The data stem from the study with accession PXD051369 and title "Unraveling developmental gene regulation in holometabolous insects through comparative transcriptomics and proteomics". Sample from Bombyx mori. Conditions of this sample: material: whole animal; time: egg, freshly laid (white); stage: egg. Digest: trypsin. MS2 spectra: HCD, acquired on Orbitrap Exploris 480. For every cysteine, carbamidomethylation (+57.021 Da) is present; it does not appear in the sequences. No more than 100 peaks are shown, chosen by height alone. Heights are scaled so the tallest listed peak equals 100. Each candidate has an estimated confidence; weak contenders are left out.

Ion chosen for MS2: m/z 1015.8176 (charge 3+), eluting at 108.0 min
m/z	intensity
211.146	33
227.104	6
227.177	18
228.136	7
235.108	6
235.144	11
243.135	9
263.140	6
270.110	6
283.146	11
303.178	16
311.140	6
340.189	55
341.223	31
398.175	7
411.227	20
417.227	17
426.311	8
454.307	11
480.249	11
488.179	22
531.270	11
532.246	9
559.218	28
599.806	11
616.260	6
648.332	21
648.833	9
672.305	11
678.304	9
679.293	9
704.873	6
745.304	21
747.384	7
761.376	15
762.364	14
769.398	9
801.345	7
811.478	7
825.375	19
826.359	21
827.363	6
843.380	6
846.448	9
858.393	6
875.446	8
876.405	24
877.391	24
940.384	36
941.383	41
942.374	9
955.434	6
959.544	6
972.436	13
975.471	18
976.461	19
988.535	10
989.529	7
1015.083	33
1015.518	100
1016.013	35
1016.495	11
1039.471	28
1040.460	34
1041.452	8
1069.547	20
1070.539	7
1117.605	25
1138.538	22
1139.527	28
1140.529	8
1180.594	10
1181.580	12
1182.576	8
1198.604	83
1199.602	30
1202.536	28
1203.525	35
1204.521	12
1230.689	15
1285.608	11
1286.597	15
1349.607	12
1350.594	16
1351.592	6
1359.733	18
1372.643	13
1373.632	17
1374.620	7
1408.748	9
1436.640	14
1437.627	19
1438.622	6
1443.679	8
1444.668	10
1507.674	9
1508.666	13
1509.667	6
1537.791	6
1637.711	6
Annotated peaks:
  227.177 b2
  303.178 y2
  340.189 EPL internal
  341.223 b3
  398.175 SFY internal
  411.227 PLEA internal
  417.227 y3
  426.311 a4
  454.307 b4
  532.246 y4
  599.806 b10 2+
  648.332 b11 2+
  648.833 b11 2+ M+1
  679.293 y5
  704.873 b12 2+
  762.364 y6-CH4SO
  769.398 b13 2+
  811.478 b7
  826.359 y6
  827.363 y6 M+1
  877.391 y7-CH4SO
  941.383 y7
  976.461 y8-CH4SO
  1040.460 y8
  1069.547 b9
  1139.527 y9-CH4SO
  1140.529 y9-CH4SO M+1
  1180.594 b10-H2O
  1181.580 b10-NH3
  1182.576 b10-NH3 M+1
  1198.604 b10
  1199.602 b10 M+1
  1203.525 y9
  1204.521 y9 M+1
  1286.597 y10-CH4SO
  1350.594 y10
  1351.592 y10 M+1
  1373.632 y11-CH4SO
  1408.748 b12
  1437.627 y11
  1438.622 y11 M+1
  1444.668 y12-CH4SO
  1508.666 y12
  1509.667 y12 M+1
  1537.791 b13
  1637.711 y13
Candidate sequences:
- LLNIKNDEEEPLEASFYVDFM(ox)N(deam)NQR: 75%
- LLNIKNDEEEPLEASFYVDFM(ox)NN(deam)QR: 10%
- another sequence or form: 15%